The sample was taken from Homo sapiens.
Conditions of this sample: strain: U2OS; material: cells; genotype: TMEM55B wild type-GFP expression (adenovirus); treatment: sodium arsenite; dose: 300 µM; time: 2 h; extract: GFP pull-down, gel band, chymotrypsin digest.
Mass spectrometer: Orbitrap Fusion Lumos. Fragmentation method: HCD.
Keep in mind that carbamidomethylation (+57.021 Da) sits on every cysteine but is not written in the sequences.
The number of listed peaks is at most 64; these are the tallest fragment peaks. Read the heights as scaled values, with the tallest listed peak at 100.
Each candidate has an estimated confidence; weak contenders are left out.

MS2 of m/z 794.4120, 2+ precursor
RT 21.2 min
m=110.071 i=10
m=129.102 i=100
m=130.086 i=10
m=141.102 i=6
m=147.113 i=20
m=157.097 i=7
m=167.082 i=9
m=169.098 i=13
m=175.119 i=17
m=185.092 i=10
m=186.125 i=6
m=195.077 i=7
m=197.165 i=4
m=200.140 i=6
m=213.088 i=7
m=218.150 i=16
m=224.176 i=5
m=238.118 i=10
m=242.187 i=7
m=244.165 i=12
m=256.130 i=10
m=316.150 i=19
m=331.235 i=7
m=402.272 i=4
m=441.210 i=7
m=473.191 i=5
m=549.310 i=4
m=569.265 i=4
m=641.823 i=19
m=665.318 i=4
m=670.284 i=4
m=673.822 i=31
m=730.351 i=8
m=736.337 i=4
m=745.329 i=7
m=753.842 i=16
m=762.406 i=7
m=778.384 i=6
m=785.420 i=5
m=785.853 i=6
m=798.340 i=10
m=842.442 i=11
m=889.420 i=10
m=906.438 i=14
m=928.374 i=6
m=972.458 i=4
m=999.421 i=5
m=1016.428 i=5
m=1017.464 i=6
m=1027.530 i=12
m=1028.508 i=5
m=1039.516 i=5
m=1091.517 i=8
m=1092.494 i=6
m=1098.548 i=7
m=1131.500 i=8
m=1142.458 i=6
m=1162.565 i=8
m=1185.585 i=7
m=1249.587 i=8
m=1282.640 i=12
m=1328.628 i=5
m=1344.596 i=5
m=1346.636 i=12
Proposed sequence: KLPSAGQGANDM[Oxidation]ALAK
Confidence in the match: 0.99
Modifications: oxidation on M12
Formula: C66H114N20O23S
Calculated mass: 1586.8086 Da
Precursor mass error: +0.5 ppm
Explained intensity: 57%
Backbone bonds with an ion: 11 of 15
Protein match: Cytospin-A (SPECC1L, Q69YQ0)
Residues: 137-152
Observed mass: 1586.809 Da
Peaks accounted for: 129.102 = y1-H2O; 673.822 = y14(2+); 147.113 = y1; 641.823 = y14-CH4SO(2+); 218.150 = y2; 906.438 = y9; 1346.636 = y14; 1282.640 = y14-CH4SO; 842.442 = y9-CH4SO; 238.118 = internal PSA-H2O; 256.130 = internal PSA; 130.086 = y1-NH3; 1091.517 = y11; 1249.587 = y13; 1162.565 = y12; 331.235 = y3; 1185.585 = y13-CH4SO; 441.210 = internal PSAGQ; 242.187 = b2; 778.384 = y7; 1017.464 = y10-NH3; 200.140 = y2-H2O; 785.420 = y8-CH4SO; 224.176 = b2-H2O; 1328.628 = y14-H2O; 1039.516 = b11; 549.310 = y5; 402.272 = y4